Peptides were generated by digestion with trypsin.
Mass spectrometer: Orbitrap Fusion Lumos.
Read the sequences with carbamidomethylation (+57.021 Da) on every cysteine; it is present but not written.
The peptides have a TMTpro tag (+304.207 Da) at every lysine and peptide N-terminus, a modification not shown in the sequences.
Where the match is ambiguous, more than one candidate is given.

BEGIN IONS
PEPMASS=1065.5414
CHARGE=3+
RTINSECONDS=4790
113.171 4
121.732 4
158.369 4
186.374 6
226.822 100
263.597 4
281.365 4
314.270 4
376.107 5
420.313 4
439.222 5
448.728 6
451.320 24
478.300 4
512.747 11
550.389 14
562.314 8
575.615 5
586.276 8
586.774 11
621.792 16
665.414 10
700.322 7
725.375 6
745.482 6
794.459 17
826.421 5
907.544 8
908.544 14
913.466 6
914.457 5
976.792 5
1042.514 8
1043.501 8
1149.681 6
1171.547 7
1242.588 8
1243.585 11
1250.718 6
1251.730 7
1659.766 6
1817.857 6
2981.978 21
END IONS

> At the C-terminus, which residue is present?
The residue is lysine (K).

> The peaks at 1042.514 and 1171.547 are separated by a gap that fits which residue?
Observed difference: 129.033. Matching residue: glutamate (E). Residue mass: 129.043.

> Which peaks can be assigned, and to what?
451.320 = y1, 550.389 = y2, 562.314 = b3, 665.414 = y3, 725.375 = b4, 794.459 = y4, 826.421 = b5, 907.544 = y5, 913.466 = b6, 1042.514 = b7, 1149.681 = y7, 1171.547 = b8, 1242.588 = b9, 1243.585 = b9 iso1, 1250.718 = y8, 1251.730 = y8 iso1

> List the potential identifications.
GAEYTSEEASSEISAQTEIIEDVK (confidence 0.99)